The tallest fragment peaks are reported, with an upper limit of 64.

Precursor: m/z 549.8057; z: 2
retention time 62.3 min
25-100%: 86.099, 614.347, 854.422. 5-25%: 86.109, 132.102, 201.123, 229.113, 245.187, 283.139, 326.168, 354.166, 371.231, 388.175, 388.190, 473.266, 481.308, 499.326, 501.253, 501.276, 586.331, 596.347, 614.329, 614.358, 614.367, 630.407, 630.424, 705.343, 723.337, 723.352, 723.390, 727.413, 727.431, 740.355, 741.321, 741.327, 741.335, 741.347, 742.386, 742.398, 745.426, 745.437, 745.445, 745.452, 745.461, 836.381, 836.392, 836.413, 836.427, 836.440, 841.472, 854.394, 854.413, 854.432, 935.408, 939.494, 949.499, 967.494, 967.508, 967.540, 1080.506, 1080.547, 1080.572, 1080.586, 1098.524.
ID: [-17.0265]-QEIDGKSLLL
Confidence: firm, 99%
Next best: none close
Calculated monoisotopic mass: 1097.5968 Da
Mass error: +0.0 ppm
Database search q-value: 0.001
Measured neutral mass: 1097.597 Da
Order not fixed by the main ion series: Q1-I3, G5-S7
Marked peaks:
86.099  L/I immonium
132.102  y1+
245.187  y2+
326.168  a3+
354.166  b3+
630.424  y6+
723.337  b7-H2O+
727.431  y7-H2O+
741.347  b7+
745.445  y7+
836.413  b8-H2O+
854.422  b8+
949.499  b9-H2O+
967.508  b9+

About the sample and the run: Organism of origin: Homo sapiens. Non-denaturing cell lysis, MHC class I immunoaffinity purification with pan-HLA class I antibody W6/32, acid elution of peptides, fractionation into 9 peptide pools per line; DDA on a SCIEX TripleTOF 5600+. Sample details: strain: LCL 721.220; material: B-lymphoblast cell line; genotype: HLA-B*44:05 W147A mutant with tapasin; extract: MHC class I immunoaffinity purified peptides, acid eluted; fraction: 1. Note that the peptides were measured with no protease digestion. Instrument used: TripleTOF 5600.